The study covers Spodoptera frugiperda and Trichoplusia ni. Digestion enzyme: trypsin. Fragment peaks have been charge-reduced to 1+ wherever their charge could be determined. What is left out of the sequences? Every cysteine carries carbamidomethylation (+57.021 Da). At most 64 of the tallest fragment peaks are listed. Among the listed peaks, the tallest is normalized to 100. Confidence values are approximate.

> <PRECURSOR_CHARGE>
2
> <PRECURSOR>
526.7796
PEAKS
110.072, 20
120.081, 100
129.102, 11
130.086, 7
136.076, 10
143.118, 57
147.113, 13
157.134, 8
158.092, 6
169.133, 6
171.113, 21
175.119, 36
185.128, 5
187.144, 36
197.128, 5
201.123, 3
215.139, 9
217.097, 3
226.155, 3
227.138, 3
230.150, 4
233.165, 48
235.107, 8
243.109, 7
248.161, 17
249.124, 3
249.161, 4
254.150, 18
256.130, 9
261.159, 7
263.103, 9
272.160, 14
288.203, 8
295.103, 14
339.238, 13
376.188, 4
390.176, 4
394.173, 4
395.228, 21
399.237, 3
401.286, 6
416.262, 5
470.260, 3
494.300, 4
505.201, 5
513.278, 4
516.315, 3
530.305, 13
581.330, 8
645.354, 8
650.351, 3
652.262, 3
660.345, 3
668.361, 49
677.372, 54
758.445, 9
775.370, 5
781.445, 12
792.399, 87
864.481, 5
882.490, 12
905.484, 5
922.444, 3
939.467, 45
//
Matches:
1. IFDFNQIR (prob. 99%)
Elemental formula: C49H73N13O13; Calculated monoisotopic mass: 1051.5451 Da; Precursor mass error: -0.4 ppm; Share of listed intensity explained: 50%; Backbone bonds with an ion: 7 of 7; Precursor neutral mass: 1051.545 Da; Residues whose order the peaks leave open: none
Interpreted peaks: 120.08 [F immonium]; 792.40 [y6+]; 677.37 [y5+]; 233.17 [a2+]; 939.47 [y7+]; 175.12 [y1+]; 530.31 [y4+]; 263.10 [FD internal]; 235.11 [FD-CO internal]; 288.20 [y2+]; 261.16 [b2+]; 243.11 [NQ internal]; 158.09 [y1-NH3+]; 505.20 [DFNQ internal]; 775.37 [y6-NH3+]; 416.26 [y3+]; 513.28 [y4-NH3+]; 376.19 [b3+]; 390.18 [FNQ internal]; 660.35 [y5-NH3+]; 399.24 [y3-NH3+]; 922.44 [y7-NH3+]